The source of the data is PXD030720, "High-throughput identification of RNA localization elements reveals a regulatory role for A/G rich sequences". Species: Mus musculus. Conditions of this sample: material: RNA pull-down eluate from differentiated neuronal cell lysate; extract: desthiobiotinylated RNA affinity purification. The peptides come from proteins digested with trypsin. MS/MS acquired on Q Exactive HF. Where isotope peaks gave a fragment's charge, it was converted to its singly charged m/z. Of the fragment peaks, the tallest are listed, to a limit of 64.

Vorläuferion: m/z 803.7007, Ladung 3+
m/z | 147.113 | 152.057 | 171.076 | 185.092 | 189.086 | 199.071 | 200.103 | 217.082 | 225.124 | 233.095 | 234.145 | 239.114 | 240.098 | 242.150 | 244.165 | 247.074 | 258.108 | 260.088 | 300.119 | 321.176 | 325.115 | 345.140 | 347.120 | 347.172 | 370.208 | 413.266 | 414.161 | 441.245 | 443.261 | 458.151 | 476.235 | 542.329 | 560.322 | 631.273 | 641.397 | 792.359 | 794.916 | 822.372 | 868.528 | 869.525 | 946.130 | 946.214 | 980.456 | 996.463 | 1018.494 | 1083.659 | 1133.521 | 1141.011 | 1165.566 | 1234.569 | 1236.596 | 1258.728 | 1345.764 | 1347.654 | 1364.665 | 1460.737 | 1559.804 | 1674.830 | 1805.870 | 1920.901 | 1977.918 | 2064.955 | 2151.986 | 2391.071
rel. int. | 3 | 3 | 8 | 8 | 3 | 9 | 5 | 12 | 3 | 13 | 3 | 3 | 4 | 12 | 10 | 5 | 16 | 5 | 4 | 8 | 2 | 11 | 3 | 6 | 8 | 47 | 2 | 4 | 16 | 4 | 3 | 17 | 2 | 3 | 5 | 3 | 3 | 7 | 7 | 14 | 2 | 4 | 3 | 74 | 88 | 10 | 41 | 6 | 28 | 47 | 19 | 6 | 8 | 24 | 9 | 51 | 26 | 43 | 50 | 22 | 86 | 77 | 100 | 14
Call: GAESSGDMDVLLTHPNFTSESSK (99%)
Modified residues: none
Formula: C100H157N27O40S
Theoretical neutral mass: 2408.0802 Da
Error: +0.0 ppm
Bond coverage: 16 of 22
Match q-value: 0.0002
Organism: Mus musculus
Measured neutral mass: 2408.080 Da
Residues the ladder does not order: G1-A2, P15-E20
Explained peaks: y1 (147.113); TS-H2O internal (171.076); TS internal (189.086); ES-H2O internal (199.071); ES internal (217.082); y2 (234.145); TH internal (239.114); b3-H2O (240.098); DM internal (247.074); b3 (258.108); SGD internal (260.088); y3 (321.176); b4 (345.140); SSGD internal (347.120); b5-H2O (414.161); y9 (996.463); y10 (1133.521); y21^2 (1141.011); y11 (1234.569); y12 (1347.654); y13 (1460.737); y14 (1559.804); y15 (1674.830); y16 (1805.870); y17 (1920.901); y18 (1977.918); y19 (2064.955); y20 (2151.986)